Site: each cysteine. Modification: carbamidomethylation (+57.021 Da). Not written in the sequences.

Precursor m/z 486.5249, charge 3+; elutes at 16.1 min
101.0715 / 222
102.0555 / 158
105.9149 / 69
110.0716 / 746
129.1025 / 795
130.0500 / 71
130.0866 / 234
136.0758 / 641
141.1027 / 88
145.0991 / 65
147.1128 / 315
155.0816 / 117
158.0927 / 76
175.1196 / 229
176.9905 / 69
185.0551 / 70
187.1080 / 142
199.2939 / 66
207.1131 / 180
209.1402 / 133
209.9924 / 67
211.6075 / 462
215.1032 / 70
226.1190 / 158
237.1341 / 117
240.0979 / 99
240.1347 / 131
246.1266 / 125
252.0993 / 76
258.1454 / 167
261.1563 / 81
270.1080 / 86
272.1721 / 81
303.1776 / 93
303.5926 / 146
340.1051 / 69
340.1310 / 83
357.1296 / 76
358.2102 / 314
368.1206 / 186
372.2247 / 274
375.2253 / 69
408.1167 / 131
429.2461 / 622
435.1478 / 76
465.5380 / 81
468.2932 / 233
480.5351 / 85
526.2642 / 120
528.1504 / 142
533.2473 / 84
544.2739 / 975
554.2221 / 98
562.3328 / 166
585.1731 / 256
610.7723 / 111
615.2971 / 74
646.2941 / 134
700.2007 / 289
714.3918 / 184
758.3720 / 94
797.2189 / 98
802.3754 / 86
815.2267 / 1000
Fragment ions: y1 +K at 147.11, y3 +PQ at 372.22, y4 +G at 429.25, y5 +D at 544.27, y7 +DV at 758.37, b3 +DDH at 368.12, b4 +C at 528.15, b5 +G at 585.17, b6 +D at 700.20, b7 +D at 815.23, b7²⁺ at 408.12, y1-H2O at 129.10, y1-NH3 at 130.09, y2-NH3 at 258.15, y5-H2O at 526.26, b7-H2O at 797.22, GP internal at 155.08, DV-CO internal at 187.11, DV internal at 215.10, PQ internal at 226.12, DGP internal at 270.11, imm(Q) at 101.07, imm(H) at 110.07
Peptide: DDHCGDDVDGPQK [99%]
Modified residues: only the fixed ones
Calculated mass: 1456.5525 Da
Precursor mass error: +0.3 ppm
Cleavages seen: 9 of 12
Order taken from the database: D1-H3, P11-Q12

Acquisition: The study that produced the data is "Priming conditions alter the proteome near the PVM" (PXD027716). Species: Mus musculus. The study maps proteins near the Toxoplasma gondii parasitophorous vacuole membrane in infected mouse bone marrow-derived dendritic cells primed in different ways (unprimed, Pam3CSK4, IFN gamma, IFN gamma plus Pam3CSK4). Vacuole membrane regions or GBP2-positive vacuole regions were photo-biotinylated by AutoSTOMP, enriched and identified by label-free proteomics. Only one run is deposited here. The sample: strain: T. gondii ME49 expressing GFP and luciferase; material: bone marrow-derived dendritic cells; treatment: Toxoplasma gondii infection; time: 2 h post-infection. Protein digestion was performed with trypsin. Acquisition details: instrument Q Exactive HF, fragmentation HCD.